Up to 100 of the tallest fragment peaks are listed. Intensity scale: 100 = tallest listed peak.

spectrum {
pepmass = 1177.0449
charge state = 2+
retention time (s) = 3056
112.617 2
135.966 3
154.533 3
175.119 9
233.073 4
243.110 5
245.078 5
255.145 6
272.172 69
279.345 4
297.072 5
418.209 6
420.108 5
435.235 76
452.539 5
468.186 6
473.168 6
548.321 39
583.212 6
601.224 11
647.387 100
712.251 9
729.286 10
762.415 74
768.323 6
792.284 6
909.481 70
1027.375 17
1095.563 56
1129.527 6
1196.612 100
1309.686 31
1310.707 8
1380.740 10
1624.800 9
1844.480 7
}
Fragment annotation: 175.119 (y1), 272.172 (y2), 435.235 (y3), 548.321 (y4), 647.387 (y5), 762.415 (y6), 909.481 (y7), 1095.563 (y8), 1196.612 (y9), 1309.686 (y10), 1380.740 (y11), 1624.800 (y13), 245.078 (b2), 473.168 (b5), 601.224 (b6), 729.286 (b7), 255.145 (y2-NH3), 418.209 (y3-NH3), 583.212 (b6-H2O), 712.251 (b7-NH3), 243.110 (NQ internal)
Candidate: DEGGNQQDEAITWFN(deam)VIYPR (almost certain, 99%)
Mods: deamidation on N15
Error: +4.0 ppm
Matched intensity: 89%
Source protein: Bifunctional arginine demethylase and lysyl-hydroxylase JMJD6 (JMJD6, Q6NYC1)
Position in protein: 223-242
Species: Homo sapiens
Order not fixed by the main ion series: D1-E2, G3-N5, D8-E9

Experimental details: Material from Homo sapiens was analysed. Protease: trypsin. Fragmented using HCD.